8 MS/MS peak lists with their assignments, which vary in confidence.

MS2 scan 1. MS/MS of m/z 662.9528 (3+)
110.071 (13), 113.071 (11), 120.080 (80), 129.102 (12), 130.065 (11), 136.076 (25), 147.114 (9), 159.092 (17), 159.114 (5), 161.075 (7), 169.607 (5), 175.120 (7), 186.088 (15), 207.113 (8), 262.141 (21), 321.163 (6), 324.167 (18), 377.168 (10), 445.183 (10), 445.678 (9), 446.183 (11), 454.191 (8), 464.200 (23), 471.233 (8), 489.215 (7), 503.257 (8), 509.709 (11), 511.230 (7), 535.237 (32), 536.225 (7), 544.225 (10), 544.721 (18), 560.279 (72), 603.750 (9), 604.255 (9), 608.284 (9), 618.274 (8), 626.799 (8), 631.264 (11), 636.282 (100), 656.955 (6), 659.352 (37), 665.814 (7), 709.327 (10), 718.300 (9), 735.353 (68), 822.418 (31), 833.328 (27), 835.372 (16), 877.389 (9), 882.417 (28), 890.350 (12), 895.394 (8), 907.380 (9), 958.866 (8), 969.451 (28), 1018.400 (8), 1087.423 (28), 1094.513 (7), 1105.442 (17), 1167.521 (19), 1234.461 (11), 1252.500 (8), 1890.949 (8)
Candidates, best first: {"SVHFC[Carbamidomethyl]SDGQSFVTASDDK": "99%"}
Mods: carbamidomethylation on C5
Matched intensity: 59%
Organism: Homo sapiens
Stretches of unproven order: S1-H3
What each peak is: 147.114 (y1+ +K), 262.141 (y2+ +D), 377.168 (y3+ +D), 464.200 (y4+ +S), 535.237 (y5+ +A), 636.282 (y6+ +T), 735.353 (y7+ +V), 882.417 (y8+ +F), 969.451 (y9+ +S), 324.167 (b3+ +SVH), 471.233 (b4+ +F), 631.264 (b5+ +C[Carbamidomethyl]), 718.300 (b6+ +S), 833.328 (b7+ +D), 890.350 (b8+ +G), 445.678 (b8++), 1018.400 (b9+ +Q), 509.709 (b9++), 1105.442 (b10+ +S), 1252.500 (b11+ +F), 129.102 (y1-H2O+), 446.183 (y4-H2O+), 618.274 (y6-H2O+), 1087.423 (b10-H2O+), 544.225 (b10-H2O++), 159.114 (a2+), 656.955 (precursor-H2O+++), 186.088 (internal GQ), 110.071 (immonium H), 120.080 (immonium F)

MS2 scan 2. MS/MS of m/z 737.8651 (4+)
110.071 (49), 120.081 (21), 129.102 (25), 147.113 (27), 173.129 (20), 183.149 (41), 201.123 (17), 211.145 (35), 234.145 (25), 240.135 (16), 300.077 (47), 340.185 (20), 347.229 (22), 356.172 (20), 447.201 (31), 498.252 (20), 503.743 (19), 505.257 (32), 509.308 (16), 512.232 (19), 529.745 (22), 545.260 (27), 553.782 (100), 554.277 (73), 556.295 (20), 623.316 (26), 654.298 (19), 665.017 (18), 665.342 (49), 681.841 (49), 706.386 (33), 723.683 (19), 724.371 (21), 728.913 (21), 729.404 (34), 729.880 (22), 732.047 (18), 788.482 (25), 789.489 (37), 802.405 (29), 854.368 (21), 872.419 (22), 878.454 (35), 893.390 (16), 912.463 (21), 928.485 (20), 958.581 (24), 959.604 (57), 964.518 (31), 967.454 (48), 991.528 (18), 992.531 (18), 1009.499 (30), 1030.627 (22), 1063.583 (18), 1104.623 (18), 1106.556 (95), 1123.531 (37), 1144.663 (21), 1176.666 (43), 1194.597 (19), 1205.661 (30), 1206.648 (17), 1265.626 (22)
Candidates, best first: {"M[Oxidation]HAGQLMSVSSSLPIEGTPPPQMPHFR": "75%", "MHAGQLM[Oxidation]SVSSSLPIEGTPPPQMPHFR": "10%"}
Too few site-determining ions to place the modification firmly.
Organism: Homo sapiens
What each peak is, assuming the first: 556.295 (y4+), 912.463 (y7+ +PQM), 1009.499 (y8+ +P), 505.257 (y8++), 1106.556 (y9+ +P), 553.782 (y9++), 802.405 (y14++), 654.298 (b6+), 529.745 (b10++), 545.260 (y9-NH3++), 854.368 (b8-H2O+), 340.185 (internal PIE), 498.252 (internal PIEGT), 110.071 (immonium H), 120.081 (immonium F)

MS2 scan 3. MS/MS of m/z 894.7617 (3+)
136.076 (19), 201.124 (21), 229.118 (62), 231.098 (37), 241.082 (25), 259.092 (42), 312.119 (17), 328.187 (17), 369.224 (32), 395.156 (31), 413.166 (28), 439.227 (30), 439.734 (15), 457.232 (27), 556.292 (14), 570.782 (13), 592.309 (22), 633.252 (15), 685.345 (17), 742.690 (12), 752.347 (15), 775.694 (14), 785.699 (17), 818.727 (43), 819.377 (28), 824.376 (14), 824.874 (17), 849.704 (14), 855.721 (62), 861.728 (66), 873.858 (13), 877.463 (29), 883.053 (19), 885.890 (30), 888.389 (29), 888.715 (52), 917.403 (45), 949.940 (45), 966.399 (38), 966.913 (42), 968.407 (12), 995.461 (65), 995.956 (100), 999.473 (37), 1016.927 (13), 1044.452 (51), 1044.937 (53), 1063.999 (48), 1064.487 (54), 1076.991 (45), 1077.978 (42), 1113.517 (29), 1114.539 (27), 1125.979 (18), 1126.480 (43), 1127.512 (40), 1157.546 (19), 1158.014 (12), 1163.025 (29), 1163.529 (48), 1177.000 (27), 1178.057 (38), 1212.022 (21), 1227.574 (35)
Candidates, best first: {"VEVEVEVKEEENEIREDEEPPR": "90%"}
Mods: none
Matched intensity: 28%
Organism: Homo sapiens
Stretches of unproven order: V1-E2, E9-E13, I14-E19, P20-R22
What each peak is: 369.224 (y3+ +PPR), 570.782 (y9++), 885.890 (y14++), 949.940 (y15++ +K), 999.473 (y16++ +V), 1063.999 (y17++ +E), 1113.517 (y18++ +V), 1178.057 (y19++ +E), 785.699 (y19+++), 1227.574 (y20++ +V), 818.727 (y20+++), 229.118 (b2+ +VE), 328.187 (b3+ +V), 457.232 (b4+ +E), 556.292 (b5+ +V), 685.345 (b6+ +E), 1157.546 (b19++), 439.227 (b4-H2O+), 201.124 (a2+)

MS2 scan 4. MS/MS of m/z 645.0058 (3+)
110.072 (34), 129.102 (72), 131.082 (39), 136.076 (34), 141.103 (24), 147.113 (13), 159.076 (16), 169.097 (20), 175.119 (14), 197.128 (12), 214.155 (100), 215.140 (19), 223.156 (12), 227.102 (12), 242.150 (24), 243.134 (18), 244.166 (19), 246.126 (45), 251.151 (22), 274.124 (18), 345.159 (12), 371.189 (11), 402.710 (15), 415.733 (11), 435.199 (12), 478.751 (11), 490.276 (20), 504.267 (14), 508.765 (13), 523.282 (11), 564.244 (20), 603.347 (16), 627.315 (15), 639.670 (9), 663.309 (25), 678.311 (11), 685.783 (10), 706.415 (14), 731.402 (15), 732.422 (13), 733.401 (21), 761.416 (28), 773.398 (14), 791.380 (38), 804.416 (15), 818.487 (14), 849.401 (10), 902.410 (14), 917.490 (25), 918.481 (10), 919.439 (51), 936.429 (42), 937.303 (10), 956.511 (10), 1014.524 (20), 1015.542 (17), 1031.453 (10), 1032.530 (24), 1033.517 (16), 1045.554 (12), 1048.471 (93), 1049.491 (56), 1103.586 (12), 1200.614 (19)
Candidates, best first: {"HLKPEQPADGVSAVDLEK": "99%"}
Mods: none
Matched intensity: 24%
Organism: Homo sapiens
Stretches of unproven order: H1-L2, K3-Q6, G10-V11, S12-A13, D15-E17
What each peak is: 147.113 (y1+ +K), 504.267 (y4+ +DLE), 603.347 (y5+ +V), 761.416 (y7+ +SA), 917.490 (y9+ +GV), 1032.530 (y10+ +D), 1200.614 (y12+ +PA), 251.151 (b2+ +HL), 733.401 (b6+), 415.733 (b7++ +P), 508.765 (b9++ +AD), 129.102 (y1-H2O+), 1014.524 (y10-H2O+), 223.156 (a2+), 110.072 (immonium H)

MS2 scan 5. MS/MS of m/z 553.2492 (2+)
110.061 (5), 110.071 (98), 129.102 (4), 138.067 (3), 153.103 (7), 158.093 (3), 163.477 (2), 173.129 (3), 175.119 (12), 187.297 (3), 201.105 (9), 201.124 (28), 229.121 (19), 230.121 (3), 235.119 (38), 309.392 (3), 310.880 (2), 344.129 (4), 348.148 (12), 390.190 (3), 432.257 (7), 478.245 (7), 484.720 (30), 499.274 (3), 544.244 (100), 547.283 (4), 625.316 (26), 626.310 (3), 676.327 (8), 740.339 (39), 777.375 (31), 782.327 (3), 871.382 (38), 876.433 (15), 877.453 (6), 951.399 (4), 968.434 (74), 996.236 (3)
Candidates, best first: {"HPMDFATMR": "99%"}
Mods: none
Matched intensity: 74%
Organism: Homo sapiens
Stretches of unproven order: A6-M8
What each peak is: 175.119 (y1+ +R), 478.245 (y4+ +ATM), 625.316 (y5+ +F), 740.339 (y6+ +D), 871.382 (y7+ +M), 968.434 (y8+ +P), 484.720 (y8++), 235.119 (b2+ +HP), 158.093 (y1-NH3+), 951.399 (y8-NH3+), 348.148 (b3-H2O+), 782.327 (b7-H2O+), 544.244 (precursor-H2O++), 344.129 (internal PMD), 110.071 (immonium H)

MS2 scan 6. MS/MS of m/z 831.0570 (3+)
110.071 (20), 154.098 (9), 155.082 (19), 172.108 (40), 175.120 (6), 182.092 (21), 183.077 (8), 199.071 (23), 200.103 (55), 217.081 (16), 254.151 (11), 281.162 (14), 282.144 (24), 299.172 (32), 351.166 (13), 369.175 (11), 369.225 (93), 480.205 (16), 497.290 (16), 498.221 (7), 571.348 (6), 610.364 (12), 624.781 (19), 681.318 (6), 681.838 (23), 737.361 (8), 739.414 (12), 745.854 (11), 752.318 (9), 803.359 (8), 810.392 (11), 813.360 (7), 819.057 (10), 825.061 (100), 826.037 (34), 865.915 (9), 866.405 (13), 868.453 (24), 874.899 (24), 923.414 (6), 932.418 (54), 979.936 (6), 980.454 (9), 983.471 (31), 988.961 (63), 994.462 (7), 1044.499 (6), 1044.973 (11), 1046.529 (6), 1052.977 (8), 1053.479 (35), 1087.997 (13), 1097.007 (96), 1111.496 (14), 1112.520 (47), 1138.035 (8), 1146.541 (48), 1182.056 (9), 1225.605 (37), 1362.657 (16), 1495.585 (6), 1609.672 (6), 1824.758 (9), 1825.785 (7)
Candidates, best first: {"QAVSELDEEQHLEDEELQPPR": "99%"}
Mods: none
Matched intensity: 87%
Organism: Homo sapiens
Stretches of unproven order: none
What each peak is: 175.120 (y1+ +R), 369.225 (y3+ +PP), 497.290 (y4+ +Q), 610.364 (y5+ +L), 739.414 (y6+ +E), 868.453 (y7+ +E), 983.471 (y8+ +D), 1112.520 (y9+ +E), 1225.605 (y10+ +L), 1362.657 (y11+ +H), 681.838 (y11++), 745.854 (y12++ +Q), 810.392 (y13++ +E), 874.899 (y14++ +E), 932.418 (y15++ +D), 988.961 (y16++ +L), 1053.479 (y17++ +E), 1097.007 (y18++ +S), 1146.541 (y19++ +V), 1182.056 (y20++ +A), 200.103 (b2+ +QA), 299.172 (b3+ +V), 737.361 (y12-NH3++), 865.915 (y14-H2O++), 866.405 (y14-NH3++), 923.414 (y15-H2O++), 980.454 (y16-NH3++), 1044.499 (y17-H2O++), 1044.973 (y17-NH3++), 1087.997 (y18-H2O++), 1138.035 (y19-NH3++), 182.092 (b2-H2O+), 183.077 (b2-NH3+), 281.162 (b3-H2O+), 282.144 (b3-NH3+), 369.175 (b4-NH3+), 498.221 (b5-NH3+), 1111.496 (b10-H2O+), 624.781 (b11-H2O++), 681.318 (b12-H2O++), 803.359 (b14-H2O++), 1052.977 (b18-H2O++), 172.108 (a2+), 825.061 (precursor-H2O+++), 199.071 (internal SE-H2O), 217.081 (internal SE), 110.071 (immonium H)

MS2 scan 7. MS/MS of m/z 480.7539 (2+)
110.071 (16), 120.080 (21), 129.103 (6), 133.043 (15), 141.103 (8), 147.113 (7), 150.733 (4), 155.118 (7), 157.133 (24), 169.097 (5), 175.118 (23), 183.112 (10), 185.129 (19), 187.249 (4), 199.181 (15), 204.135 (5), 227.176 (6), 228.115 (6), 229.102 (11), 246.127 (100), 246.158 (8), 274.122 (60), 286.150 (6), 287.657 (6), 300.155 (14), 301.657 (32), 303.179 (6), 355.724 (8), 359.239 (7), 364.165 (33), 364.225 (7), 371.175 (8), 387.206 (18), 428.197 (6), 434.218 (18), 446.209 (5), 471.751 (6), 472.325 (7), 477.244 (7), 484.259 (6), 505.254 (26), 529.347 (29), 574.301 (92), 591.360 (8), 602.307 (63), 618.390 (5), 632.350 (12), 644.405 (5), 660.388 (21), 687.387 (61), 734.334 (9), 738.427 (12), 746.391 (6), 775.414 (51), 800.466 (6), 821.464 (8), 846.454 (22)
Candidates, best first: {"C[Carbamidomethyl]LLPLC[Carbamidomethyl]GK": "99%"}
Mods: carbamidomethylation on C1 and carbamidomethylation on C6
Matched intensity: 46%
Organism: Homo sapiens
Stretches of unproven order: none
What each peak is: 147.113 (y1+ +K), 204.135 (y2+ +G), 364.165 (y3+ +C[Carbamidomethyl]), 477.244 (y4+ +L), 574.301 (y5+ +P), 287.657 (y5++), 687.387 (y6+ +L), 800.466 (y7+ +L), 274.122 (b2+ +C[Carbamidomethyl]L), 387.206 (b3+ +L), 484.259 (b4+ +P), 129.103 (y1-H2O+), 133.043 (a1+), 246.127 (a2+), 471.751 (precursor-H2O++), 199.181 (internal LL-CO), 227.176 (internal LL), 371.175 (internal PLC[Carbamidomethyl]), 428.197 (internal PLC[Carbamidomethyl]G)

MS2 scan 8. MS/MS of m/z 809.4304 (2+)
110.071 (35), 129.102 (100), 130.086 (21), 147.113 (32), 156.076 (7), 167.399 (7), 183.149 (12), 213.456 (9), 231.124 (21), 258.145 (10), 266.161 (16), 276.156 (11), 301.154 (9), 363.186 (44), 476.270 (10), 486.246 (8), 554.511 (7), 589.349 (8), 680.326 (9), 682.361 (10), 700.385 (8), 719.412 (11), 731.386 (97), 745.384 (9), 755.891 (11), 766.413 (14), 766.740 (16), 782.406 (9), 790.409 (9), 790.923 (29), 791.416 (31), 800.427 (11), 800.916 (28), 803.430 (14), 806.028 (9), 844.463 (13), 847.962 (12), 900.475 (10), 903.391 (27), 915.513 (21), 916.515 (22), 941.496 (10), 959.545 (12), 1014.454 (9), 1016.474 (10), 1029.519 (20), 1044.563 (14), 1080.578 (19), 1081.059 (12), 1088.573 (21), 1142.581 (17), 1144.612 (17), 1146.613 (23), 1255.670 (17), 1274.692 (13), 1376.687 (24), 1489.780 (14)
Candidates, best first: {"KLC[Carbamidomethyl]QEQLELLSEK": "99%"}
Mods: carbamidomethylation on C3
Matched intensity: 42%
Organism: Homo sapiens
Stretches of unproven order: C3-Q4, Q6-L7
What each peak is: 147.113 (y1+ +K), 276.156 (y2+ +E), 363.186 (y3+ +S), 476.270 (y4+ +L), 589.349 (y5+ +L), 959.545 (y8+ +QLE), 1088.573 (y9+ +E), 1376.687 (y11+ +C[Carbamidomethyl]Q), 1489.780 (y12+ +L), 745.384 (y12++), 900.475 (b7+), 1029.519 (b8+ +E), 1142.581 (b9+ +L), 1255.670 (b10+ +L), 129.102 (y1-H2O+), 130.086 (y1-NH3+), 258.145 (y2-H2O+), 700.385 (y6-H2O+), 680.326 (y11-NH3++), 800.427 (precursor-H2O++), 800.916 (precursor-NH3++)

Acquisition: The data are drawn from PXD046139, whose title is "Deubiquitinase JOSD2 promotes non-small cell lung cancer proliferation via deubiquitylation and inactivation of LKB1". Organism(s): Homo sapiens. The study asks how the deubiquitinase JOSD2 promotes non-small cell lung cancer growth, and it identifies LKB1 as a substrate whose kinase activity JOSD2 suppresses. Sample conditions: material: cell lysate affinity pull-down. Proteins were subjected to digestion with trypsin. For these measurements the instrument was Q Exactive Plus and fragmentation was done by HCD.